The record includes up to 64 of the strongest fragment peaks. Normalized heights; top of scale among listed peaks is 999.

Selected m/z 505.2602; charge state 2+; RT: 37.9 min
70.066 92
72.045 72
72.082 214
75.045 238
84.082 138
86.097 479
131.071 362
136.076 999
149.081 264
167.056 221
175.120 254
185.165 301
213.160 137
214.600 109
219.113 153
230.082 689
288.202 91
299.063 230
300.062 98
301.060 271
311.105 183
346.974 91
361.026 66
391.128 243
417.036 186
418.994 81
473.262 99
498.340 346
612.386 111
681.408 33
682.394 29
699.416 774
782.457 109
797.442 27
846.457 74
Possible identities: {"YM[+15.9949]SNPLLR": "99%"}
Chemical formula: C44H72N12O13S | Precursor mass error: -0.4 ppm | Matched intensity: 47% | Bond coverage: 6 of 7 | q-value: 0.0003 | From protein: 40S ribosomal protein S24 (PF3D7_0519400, Q8I3R6) | Organism: Plasmodium falciparum
Peak assignments:
ion	m/z
immonium Y	136.08
y6	699.42
immonium L/I	86.10
y4	498.34
y1	175.12
b2	311.11
y5	612.39
y7-CH4SO	782.46
parent-CH4SO++	473.26
immonium P	70.07
y2	288.20
y7	846.46
y6-H2O	681.41
y6-NH3	682.39

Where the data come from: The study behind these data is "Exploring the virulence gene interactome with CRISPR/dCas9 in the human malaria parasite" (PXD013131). The sample was prepared from Plasmodium falciparum 3D7. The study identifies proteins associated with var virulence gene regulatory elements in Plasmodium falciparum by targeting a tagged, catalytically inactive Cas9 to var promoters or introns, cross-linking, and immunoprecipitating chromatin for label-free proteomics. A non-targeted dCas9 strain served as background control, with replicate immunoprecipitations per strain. Sample conditions: strain: 3D7. For digestion, trypsin was used. Spectra were acquired by HCD fragmentation; the instrument was Q Exactive HF-X.